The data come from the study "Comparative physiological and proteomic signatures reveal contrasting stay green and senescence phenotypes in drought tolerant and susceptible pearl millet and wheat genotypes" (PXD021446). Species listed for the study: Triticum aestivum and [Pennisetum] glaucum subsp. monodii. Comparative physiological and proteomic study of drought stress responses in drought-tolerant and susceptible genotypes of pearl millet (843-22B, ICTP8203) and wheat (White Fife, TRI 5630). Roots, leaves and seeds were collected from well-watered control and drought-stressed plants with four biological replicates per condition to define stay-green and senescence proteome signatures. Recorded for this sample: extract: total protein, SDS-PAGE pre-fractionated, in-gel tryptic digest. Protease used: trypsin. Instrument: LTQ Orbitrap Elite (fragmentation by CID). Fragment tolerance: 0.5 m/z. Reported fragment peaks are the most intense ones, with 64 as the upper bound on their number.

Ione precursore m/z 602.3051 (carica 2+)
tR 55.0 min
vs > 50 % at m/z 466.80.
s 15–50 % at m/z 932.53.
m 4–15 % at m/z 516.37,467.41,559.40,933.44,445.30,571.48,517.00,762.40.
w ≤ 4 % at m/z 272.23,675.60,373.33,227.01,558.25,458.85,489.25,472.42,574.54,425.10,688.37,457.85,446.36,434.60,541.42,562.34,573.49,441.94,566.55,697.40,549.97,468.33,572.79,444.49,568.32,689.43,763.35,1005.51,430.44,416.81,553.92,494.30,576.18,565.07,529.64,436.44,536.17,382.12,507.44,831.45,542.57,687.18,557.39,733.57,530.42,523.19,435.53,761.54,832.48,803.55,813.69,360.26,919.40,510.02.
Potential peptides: {"TAVPM[Oxidation]DTVTPR": "99%"}
Monoisotopic mass: 1202.5965 Da; Matched intensity: 51%; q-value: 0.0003; Observed mass: 1202.596 Da; Residues the ladder does not order: T1-V3, P4-M5, D6-T7, T9-R11
Annotation:
* 466.80 = y8^2
* 932.53 = y8 or b9
* 516.37 = b5
* 373.33 = y3
* 472.42 = y4
* 688.37 = y6